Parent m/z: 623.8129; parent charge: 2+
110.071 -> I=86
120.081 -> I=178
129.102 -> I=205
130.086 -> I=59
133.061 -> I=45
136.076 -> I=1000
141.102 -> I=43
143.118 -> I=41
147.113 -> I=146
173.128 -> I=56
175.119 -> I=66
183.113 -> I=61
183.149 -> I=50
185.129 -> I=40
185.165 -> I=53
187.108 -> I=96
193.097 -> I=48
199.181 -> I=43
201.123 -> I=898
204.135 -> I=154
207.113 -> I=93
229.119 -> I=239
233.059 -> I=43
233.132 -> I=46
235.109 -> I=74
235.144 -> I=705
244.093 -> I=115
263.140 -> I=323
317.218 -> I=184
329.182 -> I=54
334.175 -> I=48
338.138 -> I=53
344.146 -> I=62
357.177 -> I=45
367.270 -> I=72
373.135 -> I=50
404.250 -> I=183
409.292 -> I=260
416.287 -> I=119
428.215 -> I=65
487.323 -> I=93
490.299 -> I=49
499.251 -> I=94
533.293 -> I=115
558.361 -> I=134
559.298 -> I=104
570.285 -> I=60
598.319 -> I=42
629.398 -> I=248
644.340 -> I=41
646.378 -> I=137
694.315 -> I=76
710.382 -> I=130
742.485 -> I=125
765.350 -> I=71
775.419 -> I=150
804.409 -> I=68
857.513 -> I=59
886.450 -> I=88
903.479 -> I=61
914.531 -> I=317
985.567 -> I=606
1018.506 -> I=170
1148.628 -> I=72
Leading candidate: DLDQELESLGK
Probability: 0.99
PTMs: none; Elemental formula: C52H87N13O22; Calculated monoisotopic mass: 1245.6089 Da; Mass error: +1.9 ppm; Bonds covered: 9 of 10; Measured neutral mass: 1245.611 Da
Interpreted peaks: 129.102 (y1-H2O) | 130.086 (y1-NH3) | 147.113 (y1) | 187.108 (y2-NH3) | 201.123 (a2) | 204.135 (y2) | 229.119 (b2) | 317.218 (y3) | 344.146 (b3) | 357.177 (int LDQ) | 373.135 (int DQE) | 404.250 (y4) | 533.293 (y5) | 646.378 (y6) | 775.419 (y7) | 886.450 (y8-NH3) | 903.479 (y8) | 1018.506 (y9)

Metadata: Digest: trypsin. The measurements used Orbitrap Exploris 480 as the mass spectrometer and HCD for fragmentation.